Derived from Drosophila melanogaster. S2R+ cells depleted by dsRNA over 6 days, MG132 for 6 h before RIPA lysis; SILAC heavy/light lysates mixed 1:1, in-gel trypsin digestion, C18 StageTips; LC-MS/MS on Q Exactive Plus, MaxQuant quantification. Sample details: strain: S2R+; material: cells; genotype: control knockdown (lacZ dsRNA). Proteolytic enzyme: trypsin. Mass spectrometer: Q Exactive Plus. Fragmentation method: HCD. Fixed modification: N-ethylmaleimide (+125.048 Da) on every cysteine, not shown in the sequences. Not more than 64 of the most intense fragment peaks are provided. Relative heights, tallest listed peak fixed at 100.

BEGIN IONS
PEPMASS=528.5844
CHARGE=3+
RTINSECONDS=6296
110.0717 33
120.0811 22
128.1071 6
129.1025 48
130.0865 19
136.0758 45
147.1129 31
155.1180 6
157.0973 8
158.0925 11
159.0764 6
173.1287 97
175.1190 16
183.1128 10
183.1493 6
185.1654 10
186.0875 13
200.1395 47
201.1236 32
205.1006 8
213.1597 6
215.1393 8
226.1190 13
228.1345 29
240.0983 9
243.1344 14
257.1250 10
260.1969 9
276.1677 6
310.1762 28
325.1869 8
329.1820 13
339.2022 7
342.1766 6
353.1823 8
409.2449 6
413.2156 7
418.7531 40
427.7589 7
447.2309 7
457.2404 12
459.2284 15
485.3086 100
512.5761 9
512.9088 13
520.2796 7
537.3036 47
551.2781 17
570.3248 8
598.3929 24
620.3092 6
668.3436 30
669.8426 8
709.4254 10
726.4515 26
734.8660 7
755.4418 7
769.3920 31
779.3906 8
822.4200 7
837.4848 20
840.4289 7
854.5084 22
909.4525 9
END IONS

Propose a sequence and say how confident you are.
NLNADESATMGAVYK, confident, 99%

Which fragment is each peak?
147.1129 [y(1) +K] | 310.1762 [y(2) +Y] | 409.2449 [y(3) +V] | 537.3036 [y(5) +GA] | 668.3436 [y(6) +M] | 769.3920 [y(7) +T] | 840.4289 [y(8) +A] | 228.1345 [b(2) +NL] | 342.1766 [b(3) +N] | 413.2156 [b(4) +A] | 129.1025 [y(1)-H2O] | 130.0865 [y(1)-NH3] | 520.2796 [y(5)-NH3] | 822.4200 [y(8)-H2O] | 909.4525 [y(9)-H2O] | 200.1395 [a(2)] | 136.0758 [imm Y]

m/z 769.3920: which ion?
m/z 769.3920 is due to y(7), that is, the last 7 residues (TMGAVYK), charge 1+.

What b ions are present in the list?
b2, b3 and b4.